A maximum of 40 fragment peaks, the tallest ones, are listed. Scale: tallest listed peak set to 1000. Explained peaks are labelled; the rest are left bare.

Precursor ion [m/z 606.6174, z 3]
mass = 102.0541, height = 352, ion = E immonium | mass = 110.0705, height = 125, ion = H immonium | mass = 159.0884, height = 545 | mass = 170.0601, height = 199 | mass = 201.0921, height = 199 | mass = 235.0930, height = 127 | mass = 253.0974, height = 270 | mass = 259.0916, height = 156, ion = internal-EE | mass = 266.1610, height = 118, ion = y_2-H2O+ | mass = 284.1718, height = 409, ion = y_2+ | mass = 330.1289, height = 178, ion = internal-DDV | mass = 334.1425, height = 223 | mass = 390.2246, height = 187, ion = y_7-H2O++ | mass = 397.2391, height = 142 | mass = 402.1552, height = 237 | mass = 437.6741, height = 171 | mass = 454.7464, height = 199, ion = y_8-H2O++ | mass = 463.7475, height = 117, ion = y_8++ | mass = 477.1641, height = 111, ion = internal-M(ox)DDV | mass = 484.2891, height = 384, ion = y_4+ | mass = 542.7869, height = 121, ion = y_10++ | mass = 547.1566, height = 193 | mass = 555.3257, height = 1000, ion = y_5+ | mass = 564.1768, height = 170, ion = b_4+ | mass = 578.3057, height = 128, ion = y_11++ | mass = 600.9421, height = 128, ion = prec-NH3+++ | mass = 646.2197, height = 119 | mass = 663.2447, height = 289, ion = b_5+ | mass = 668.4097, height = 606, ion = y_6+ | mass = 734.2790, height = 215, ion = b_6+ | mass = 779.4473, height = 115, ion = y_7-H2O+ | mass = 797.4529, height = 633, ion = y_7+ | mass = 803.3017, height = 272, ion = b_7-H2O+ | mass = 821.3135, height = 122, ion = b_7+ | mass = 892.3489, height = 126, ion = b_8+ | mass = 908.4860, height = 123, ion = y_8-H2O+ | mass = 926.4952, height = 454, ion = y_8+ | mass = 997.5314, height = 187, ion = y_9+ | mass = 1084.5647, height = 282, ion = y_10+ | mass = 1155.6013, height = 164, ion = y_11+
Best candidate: WM(ox)DDVASAEEIASLHK (confidence 99%)
Modifications: oxidation on M2
Monoisotopic mass: 1816.8302 Da
Share of listed intensity explained: 75%
Cleavages seen: 10 of 15
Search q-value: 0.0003
From protein: F-BAR domain-containing protein (HPBE_LOCUS9834, A0A3P7ZEG5)
Protein positions: 338-353
Neutral mass: 1816.830 Da
Order not shown by the fragments: W1-D4, S13-L14, H15-K16

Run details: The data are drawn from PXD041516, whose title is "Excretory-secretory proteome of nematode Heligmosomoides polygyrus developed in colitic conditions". The sample was obtained from Heligmosomoides polygyrus bakeri. The study compares the excretory-secretory proteins of Heligmosomoides polygyrus bakeri fourth-stage larvae, males and females, that developed in mice with dextran sulphate sodium-induced colitis or in untreated control mice. Larvae were collected six days after infection, cultured by sex, and their secreted proteins identified by LC-MS/MS. The sample: material: excretory-secretory products; time: L4 stage (6 days post infection). The digesting enzyme was trypsin. The spectra were recorded on LTQ Orbitrap Elite.